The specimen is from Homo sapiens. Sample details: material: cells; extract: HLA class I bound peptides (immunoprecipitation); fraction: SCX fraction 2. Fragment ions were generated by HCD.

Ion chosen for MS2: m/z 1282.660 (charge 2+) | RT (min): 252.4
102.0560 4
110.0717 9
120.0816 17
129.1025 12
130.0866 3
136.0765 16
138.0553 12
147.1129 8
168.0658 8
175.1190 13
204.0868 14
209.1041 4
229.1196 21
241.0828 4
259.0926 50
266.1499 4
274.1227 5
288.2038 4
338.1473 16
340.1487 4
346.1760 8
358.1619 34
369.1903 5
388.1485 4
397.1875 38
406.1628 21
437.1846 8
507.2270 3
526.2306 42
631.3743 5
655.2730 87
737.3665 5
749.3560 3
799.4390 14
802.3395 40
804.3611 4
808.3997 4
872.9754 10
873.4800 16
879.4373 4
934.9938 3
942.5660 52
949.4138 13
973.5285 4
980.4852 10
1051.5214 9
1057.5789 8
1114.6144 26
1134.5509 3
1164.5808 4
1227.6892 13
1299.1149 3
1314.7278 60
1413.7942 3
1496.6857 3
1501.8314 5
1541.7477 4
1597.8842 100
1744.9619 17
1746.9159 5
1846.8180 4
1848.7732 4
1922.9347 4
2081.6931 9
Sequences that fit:
1) QWVEEFFPSVSLGDPTLETLLR as its M+1 isotope, probability 80%
2) Q(+0.98)WVEEFFPSVSLGDPTLETLLR, probability 5%
Annotated peaks under the best match: 1597.8842 (y15); 655.2730 (b5-NH3); 1314.7278 (y12); 942.5660 (y8); 259.0926 (int. EE); 526.2306 (b4-NH3); 802.3395 (b6-NH3); 397.1875 (b3-NH3); 358.1619 (int. VEE); 1114.6144 (y10); 229.1196 (int. VE); 406.1628 (int. EEF); 120.0816 (imm(F)); 1744.9619 (y16); 873.4800 (y16++ isotope); 799.4390 (y15++); 1227.6892 (y11); 175.1190 (y1); 949.4138 (b7-NH3); 872.9754 (y16++); 1057.5789 (y9); 631.3743 (y5); 241.0828 (int. EE-H2O); 288.2038 (y2); 102.0560 (imm(E)); 340.1487 (int. VEE-H2O); 388.1485 (int. EEF-H2O); 1413.7942 (y13)